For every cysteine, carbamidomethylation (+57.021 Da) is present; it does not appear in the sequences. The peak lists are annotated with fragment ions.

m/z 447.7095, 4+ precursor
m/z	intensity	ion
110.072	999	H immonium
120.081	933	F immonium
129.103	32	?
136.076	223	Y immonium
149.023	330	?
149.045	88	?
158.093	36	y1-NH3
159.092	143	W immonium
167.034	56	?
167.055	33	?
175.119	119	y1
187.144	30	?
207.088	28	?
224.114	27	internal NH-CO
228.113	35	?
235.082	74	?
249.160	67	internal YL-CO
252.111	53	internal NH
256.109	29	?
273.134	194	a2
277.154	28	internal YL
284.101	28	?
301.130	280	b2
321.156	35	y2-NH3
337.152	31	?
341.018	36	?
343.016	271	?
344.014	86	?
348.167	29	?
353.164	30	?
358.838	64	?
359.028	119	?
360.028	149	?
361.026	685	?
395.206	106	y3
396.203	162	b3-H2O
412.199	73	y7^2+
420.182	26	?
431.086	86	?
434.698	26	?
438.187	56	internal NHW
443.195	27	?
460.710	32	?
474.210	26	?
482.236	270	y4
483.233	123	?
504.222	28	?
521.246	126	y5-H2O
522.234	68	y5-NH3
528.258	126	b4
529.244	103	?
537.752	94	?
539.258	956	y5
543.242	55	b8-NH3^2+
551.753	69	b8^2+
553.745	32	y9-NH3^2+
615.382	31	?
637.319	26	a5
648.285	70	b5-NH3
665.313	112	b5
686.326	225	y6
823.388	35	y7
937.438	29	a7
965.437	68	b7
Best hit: HYLNHWNHFGSGYR, very high, 99%
Error: +0.7 ppm
Bonds covered: 9 of 13
Source protein: Ketosamine-3-kinase (FN3KRP, Q9HA64)
Observed mass: 1786.809 Da

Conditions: Source species: Homo sapiens. Fragmentation type: HCD.